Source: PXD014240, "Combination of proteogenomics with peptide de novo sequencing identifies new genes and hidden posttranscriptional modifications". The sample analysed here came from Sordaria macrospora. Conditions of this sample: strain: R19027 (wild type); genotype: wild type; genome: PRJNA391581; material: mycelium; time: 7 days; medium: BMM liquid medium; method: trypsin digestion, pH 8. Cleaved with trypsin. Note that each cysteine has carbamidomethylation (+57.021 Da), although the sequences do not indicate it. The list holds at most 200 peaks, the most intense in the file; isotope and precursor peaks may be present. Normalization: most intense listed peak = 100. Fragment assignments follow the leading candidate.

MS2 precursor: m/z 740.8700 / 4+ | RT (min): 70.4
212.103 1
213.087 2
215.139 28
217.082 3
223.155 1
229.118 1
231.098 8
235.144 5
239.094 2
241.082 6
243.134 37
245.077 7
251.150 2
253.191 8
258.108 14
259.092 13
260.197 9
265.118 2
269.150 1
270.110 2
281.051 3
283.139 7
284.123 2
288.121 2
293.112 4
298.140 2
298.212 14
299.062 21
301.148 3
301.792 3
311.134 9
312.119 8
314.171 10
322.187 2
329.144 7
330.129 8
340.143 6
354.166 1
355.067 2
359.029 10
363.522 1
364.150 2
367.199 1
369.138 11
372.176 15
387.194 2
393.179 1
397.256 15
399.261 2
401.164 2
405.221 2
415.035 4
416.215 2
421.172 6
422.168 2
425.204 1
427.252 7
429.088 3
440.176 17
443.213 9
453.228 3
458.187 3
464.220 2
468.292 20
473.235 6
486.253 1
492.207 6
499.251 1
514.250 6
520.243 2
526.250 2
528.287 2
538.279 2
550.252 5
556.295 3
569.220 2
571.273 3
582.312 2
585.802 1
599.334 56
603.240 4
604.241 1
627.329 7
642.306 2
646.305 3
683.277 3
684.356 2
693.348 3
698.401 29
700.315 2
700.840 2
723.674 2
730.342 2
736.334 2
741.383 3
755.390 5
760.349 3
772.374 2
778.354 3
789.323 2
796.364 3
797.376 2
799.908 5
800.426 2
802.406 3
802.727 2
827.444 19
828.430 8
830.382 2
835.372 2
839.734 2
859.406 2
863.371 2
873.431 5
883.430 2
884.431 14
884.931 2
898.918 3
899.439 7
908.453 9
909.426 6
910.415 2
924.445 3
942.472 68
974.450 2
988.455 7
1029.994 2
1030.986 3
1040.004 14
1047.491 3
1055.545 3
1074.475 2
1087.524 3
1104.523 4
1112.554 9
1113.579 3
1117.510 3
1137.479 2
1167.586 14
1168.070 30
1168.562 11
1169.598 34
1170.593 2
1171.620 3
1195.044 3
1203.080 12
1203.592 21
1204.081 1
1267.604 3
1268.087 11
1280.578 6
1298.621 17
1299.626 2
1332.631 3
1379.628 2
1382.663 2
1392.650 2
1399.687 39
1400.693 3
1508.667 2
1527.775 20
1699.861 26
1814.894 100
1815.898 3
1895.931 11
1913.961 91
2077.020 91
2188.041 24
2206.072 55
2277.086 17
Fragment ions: 260.197 (y2 +IK), 397.256 (y3 +H), 468.292 (y4 +A), 599.334 (y5 +M), 698.401 (y6 +V), 827.444 (y7 +E), 942.472 (y8 +D), 1055.545 (y9 +I), 528.287 (y9^2+), 1112.554 (y10 +G), 1169.598 (y11 +G), 1298.621 (y12 +E), 1399.687 (y13 +T), 1527.775 (y14 +K), 799.908 (y15^2+ +A), 1699.861 (y16 +T), 1814.894 (y17 +D), 1913.961 (y18 +V), 2077.020 (y19 +Y), 2206.072 (y20 +E), 2277.086 (y21 +A), 1203.080 (y23^2+ +AG), 802.406 (y23^3+), 1267.604 (y24^2+ +E), 298.212 (b3 +LAL), 427.252 (b4 +E), 556.295 (b5 +E), 627.329 (b6 +A), 684.356 (b7 +G), 755.390 (b8 +A), 884.431 (b9 +E), 1047.491 (b10 +Y), 582.312 (y5-17), 405.221 (y7-18^2+), 924.445 (y8-18), 1382.663 (y13-17), 899.439 (y17-17^2+), 1895.931 (y18-18), 1029.994 (y19-18^2+), 2188.041 (y20-18), 538.279 (b5-18), 772.374 (b15-18^2+), 399.261 (a4), 213.087 (TE-18 internal), 215.139 (LE-28 internal), 217.082 (DT internal), 223.155 (HI-28 internal), 229.118 (ID internal), 231.098 (TE internal), 241.082 (EE-18 internal), 243.134 (LE internal), 245.077 (DE internal), 251.150 (HI internal), 258.108 (EAG internal), 259.092 (EE internal), 265.118 (EY-28 internal), 293.112 (EY internal), 312.119 (EEA-18 internal), 314.171 (ALE internal), 322.187 (AHI internal), 329.144 (EAGA internal), 330.129 (EEA internal), 340.143 (MAH internal), 354.166 (LEE-18 internal), 364.150 (AEY internal), 372.176 (LEE internal), 416.215 (DTAK internal), 421.172 (GAEY internal), 443.213 (ALEE internal), 453.228 (MAHI internal), 1170.593 (y11 13C), 1203.592 (y23^2+ 13C), 1299.626 (y12 13C), 1400.693 (y13 13C), 1815.898 (y17 13C)
Proposed peptide: LALEEAGAEYVDTAKTEGGIDEVMAHIK (prob. 0.99)
Calculated mass: 2959.4485 Da; Precursor mass error: +0.8 ppm; Explained intensity: 74%; Bonds covered: 24 of 27; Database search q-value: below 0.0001; Organism: Sordaria macrospora; Measured neutral mass: 2959.451 Da